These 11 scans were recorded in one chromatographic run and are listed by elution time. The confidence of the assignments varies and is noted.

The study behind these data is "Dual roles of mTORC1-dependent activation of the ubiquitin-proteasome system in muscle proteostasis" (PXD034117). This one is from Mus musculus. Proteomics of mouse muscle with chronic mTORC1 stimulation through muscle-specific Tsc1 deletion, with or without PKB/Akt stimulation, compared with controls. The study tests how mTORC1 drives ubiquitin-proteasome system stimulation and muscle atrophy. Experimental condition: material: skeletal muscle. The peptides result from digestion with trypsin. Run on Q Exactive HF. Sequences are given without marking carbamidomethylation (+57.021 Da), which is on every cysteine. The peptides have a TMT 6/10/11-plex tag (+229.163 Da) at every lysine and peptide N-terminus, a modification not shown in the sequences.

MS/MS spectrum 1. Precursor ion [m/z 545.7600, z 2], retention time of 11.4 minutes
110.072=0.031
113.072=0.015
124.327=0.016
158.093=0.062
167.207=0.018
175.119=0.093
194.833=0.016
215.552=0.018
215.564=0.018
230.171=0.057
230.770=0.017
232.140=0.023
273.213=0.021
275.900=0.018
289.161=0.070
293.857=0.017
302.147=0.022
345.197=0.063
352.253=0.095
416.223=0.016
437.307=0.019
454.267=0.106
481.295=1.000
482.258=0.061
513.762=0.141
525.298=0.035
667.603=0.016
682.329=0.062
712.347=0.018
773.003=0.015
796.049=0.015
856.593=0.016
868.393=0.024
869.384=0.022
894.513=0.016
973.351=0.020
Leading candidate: DHETM(+15.99)GR, probable, 90%
Share of listed intensity explained: 27%
Protein's organism: Mus musculus
Matched peaks: imm H at 110.072; y(1)-17 at 158.093; y(1) at 175.119; cleaved tag at 230.171; y(2) at 232.140; b(1) at 345.197; y(4)-64 at 416.223; b(2) at 482.258; precursor-64^2 at 513.762; y(6)-64 at 682.329; b(4) at 712.347

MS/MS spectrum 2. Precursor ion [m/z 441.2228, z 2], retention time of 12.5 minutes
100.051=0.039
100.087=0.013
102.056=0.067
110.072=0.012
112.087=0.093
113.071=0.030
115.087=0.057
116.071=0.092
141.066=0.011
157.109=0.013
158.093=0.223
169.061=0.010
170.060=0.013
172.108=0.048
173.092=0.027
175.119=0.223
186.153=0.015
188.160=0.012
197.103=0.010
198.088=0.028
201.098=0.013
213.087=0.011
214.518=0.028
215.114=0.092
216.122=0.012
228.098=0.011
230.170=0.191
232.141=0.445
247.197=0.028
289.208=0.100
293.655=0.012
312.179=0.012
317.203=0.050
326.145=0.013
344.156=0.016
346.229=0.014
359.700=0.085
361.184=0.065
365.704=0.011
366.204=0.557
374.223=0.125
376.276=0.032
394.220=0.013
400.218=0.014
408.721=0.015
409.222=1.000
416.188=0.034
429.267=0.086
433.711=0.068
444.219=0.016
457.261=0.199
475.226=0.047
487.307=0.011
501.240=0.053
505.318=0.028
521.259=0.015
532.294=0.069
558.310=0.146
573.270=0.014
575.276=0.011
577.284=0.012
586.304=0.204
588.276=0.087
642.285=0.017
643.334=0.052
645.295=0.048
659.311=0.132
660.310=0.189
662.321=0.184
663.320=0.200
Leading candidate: none found

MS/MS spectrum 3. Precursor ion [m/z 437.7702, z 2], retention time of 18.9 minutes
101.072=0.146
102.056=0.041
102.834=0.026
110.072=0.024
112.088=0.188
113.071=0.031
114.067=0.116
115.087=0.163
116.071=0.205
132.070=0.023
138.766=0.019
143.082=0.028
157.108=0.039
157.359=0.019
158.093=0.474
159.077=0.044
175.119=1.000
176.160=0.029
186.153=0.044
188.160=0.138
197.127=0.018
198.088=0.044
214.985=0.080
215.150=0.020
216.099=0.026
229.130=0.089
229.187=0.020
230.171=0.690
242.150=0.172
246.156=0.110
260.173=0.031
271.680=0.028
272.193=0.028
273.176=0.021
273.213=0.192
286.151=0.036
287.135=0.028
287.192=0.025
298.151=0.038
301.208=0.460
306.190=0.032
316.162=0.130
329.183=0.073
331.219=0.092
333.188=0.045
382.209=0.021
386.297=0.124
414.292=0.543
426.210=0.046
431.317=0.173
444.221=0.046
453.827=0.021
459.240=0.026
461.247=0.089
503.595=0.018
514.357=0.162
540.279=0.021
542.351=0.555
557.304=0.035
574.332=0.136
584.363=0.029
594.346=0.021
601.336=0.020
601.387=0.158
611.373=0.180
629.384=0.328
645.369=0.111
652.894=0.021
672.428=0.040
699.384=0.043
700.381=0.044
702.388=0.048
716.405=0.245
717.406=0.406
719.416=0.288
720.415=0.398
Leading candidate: unassigned

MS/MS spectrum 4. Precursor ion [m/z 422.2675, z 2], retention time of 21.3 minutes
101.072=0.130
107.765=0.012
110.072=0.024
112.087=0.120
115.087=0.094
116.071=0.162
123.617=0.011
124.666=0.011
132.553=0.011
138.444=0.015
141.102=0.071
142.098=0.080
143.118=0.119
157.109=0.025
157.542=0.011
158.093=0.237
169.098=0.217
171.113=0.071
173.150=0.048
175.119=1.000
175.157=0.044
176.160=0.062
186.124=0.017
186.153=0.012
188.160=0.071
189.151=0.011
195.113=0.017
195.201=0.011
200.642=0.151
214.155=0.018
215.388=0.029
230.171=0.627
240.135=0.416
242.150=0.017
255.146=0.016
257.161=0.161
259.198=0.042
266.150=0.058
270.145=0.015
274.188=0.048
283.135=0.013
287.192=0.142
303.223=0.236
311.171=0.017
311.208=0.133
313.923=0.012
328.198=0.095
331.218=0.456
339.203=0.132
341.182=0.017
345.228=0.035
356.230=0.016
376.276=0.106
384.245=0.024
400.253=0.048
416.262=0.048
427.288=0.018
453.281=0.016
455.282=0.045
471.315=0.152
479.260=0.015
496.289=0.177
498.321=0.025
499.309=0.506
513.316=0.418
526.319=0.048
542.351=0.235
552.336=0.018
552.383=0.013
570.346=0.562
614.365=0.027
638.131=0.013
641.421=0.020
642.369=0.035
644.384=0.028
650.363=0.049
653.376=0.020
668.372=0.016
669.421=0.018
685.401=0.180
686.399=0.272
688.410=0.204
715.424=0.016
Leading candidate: no reliable match

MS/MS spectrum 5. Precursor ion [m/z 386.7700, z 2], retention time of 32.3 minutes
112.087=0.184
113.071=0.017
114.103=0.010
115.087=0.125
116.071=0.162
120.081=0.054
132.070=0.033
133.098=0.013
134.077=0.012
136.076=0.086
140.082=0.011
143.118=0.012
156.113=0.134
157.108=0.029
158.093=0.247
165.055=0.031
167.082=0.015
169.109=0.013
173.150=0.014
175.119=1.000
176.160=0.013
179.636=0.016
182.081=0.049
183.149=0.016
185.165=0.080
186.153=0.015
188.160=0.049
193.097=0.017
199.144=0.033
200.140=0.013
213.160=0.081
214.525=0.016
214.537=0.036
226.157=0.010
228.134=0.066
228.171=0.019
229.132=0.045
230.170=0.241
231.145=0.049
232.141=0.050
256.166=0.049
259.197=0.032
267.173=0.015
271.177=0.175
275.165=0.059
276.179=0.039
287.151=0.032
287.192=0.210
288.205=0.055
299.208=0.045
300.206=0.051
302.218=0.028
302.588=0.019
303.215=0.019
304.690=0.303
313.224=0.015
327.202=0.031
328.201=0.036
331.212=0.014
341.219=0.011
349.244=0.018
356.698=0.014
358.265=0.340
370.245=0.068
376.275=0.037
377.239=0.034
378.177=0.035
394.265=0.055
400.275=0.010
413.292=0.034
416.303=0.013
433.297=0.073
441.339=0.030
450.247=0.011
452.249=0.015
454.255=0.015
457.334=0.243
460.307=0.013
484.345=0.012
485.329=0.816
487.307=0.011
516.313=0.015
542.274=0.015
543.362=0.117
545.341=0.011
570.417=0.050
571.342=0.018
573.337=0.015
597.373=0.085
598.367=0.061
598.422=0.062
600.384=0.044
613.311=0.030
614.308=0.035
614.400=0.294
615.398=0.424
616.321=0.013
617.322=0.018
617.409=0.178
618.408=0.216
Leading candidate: unknown

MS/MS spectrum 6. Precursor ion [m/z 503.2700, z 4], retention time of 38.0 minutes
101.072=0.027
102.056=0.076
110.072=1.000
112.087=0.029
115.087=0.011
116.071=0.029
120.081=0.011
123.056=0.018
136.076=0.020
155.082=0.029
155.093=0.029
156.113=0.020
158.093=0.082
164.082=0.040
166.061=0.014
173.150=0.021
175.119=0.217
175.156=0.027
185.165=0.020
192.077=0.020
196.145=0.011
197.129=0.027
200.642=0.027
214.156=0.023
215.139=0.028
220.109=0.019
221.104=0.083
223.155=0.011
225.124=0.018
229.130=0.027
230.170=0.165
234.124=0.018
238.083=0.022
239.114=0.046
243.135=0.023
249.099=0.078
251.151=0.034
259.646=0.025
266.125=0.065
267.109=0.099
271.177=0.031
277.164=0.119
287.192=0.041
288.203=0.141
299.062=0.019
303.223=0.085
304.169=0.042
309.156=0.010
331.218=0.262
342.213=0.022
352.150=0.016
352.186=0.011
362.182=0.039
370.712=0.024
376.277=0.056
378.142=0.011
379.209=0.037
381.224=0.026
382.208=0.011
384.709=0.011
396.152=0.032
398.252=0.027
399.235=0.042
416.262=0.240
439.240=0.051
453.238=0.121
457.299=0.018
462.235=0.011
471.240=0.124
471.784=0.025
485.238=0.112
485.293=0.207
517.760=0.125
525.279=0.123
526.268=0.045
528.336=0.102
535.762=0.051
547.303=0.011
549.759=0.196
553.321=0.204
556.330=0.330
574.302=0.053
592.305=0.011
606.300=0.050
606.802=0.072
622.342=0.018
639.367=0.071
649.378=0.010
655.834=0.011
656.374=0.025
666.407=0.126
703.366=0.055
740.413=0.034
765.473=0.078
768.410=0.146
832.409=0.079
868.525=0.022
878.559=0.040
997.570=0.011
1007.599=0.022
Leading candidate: no peptide assigned

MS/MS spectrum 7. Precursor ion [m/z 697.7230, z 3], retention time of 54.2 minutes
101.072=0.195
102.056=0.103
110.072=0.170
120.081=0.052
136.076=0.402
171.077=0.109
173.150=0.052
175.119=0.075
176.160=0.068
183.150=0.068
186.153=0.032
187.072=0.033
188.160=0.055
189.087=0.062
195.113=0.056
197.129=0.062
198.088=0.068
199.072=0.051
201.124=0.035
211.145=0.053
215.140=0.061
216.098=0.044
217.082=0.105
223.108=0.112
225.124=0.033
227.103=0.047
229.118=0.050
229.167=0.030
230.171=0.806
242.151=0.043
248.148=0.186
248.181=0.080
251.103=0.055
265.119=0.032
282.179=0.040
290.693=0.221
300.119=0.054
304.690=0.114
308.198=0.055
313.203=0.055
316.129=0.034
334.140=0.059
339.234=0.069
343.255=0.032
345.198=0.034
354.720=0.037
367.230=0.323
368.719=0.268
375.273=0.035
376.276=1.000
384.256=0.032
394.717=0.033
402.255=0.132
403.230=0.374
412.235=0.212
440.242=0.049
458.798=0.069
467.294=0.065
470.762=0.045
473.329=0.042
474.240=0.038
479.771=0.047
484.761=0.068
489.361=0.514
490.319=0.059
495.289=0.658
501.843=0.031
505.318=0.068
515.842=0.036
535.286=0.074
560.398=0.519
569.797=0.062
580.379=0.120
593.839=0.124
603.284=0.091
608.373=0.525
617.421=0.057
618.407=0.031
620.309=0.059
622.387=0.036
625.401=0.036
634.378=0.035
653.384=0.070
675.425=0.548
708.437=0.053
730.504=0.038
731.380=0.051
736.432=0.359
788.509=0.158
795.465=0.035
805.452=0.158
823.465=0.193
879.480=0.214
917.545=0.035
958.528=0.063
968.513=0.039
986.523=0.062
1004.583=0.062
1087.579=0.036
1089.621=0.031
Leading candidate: none found

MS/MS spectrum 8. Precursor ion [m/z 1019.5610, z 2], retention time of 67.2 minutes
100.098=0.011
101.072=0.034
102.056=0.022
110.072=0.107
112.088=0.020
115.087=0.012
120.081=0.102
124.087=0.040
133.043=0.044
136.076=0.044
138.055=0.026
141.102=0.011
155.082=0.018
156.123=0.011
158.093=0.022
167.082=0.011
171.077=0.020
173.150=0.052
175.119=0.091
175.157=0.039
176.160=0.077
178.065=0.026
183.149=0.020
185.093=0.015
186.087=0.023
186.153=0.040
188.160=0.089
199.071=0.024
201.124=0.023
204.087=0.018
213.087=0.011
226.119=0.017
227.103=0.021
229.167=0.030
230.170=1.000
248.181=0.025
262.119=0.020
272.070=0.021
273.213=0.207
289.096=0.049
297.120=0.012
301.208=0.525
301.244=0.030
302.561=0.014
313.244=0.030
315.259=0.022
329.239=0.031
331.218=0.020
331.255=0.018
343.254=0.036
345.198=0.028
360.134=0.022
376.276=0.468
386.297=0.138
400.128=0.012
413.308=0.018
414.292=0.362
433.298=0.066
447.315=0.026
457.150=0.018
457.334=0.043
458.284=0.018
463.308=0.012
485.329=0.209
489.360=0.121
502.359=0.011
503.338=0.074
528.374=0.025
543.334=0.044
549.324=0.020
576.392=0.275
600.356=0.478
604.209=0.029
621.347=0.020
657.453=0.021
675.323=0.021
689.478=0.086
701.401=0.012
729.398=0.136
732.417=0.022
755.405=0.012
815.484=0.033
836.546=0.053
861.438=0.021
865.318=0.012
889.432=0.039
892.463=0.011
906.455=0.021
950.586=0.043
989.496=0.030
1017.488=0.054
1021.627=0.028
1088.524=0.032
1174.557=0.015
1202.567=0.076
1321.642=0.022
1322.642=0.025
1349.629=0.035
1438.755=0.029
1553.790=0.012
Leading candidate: no peptide assigned

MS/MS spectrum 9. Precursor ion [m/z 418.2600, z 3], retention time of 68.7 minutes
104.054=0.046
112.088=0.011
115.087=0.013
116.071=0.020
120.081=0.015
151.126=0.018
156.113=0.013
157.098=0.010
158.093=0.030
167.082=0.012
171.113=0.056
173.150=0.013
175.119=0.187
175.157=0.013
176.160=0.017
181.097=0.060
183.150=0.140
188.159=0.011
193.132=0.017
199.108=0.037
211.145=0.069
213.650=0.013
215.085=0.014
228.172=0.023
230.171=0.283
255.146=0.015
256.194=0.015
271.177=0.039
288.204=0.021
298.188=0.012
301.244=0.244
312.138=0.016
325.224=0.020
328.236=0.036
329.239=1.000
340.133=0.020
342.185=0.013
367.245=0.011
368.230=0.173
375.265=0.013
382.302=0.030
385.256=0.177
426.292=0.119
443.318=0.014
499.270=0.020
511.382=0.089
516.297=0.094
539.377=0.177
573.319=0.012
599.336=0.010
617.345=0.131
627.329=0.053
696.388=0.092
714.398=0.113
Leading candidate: VPIPTMPIR, secure, 99%
Share of listed intensity explained: 88%
Protein's organism: Mus musculus
Matched peaks: imm M at 104.054; imm R-17 at 112.088; y(1)-17 at 158.093; internal PT-28 at 171.113; y(1) at 175.119; internal PT-18 at 181.097; internal PI-28 at 183.150; y(3)^2 at 193.132; internal PT at 199.108; internal PI at 211.145; cleaved tag at 230.171; y(2)-17 at 271.177; y(2) at 288.204; a(1) at 301.244; b(1) at 329.239; internal MPI at 342.185; y(3)-18 at 367.245; y(3)-17 at 368.230; y(3) at 385.256; b(2) at 426.292; y(4)-17 at 499.270; a(3) at 511.382; y(4) at 516.297; b(3) at 539.377; y(5)-18 at 599.336; y(5) at 617.345; y(6)-18 at 696.388; y(6) at 714.398

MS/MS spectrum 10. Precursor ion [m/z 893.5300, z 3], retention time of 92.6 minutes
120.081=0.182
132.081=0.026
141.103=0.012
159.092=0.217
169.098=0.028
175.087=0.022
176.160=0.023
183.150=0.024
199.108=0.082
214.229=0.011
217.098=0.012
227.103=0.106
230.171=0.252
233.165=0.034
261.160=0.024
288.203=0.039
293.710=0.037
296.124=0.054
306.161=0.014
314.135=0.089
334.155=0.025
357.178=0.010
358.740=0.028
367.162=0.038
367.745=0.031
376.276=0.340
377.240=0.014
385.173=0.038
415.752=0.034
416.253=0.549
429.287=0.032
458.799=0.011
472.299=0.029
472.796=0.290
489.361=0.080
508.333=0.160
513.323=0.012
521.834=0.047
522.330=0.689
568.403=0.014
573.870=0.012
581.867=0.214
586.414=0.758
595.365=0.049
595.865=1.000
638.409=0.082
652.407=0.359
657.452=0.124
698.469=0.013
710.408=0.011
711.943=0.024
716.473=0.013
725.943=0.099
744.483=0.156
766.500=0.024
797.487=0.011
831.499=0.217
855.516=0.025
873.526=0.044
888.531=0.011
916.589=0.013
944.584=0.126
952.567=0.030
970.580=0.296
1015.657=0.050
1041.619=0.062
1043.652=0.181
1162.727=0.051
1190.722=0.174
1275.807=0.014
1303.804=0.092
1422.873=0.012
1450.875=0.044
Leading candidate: unassigned

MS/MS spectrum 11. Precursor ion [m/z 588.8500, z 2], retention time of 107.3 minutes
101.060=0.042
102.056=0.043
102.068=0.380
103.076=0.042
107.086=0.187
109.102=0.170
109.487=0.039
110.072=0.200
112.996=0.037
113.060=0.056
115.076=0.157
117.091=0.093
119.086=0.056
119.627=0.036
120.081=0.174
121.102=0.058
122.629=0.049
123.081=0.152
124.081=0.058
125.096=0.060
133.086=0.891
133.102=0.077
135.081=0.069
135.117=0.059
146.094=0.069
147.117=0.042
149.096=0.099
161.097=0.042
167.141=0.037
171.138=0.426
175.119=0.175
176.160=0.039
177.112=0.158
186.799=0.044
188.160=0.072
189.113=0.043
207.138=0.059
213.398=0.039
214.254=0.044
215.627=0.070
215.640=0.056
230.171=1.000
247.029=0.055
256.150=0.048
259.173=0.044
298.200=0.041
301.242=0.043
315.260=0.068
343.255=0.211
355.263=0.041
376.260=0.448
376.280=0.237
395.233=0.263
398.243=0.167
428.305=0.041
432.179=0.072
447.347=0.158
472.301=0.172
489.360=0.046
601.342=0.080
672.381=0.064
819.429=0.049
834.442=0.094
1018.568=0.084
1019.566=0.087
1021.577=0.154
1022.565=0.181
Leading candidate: none found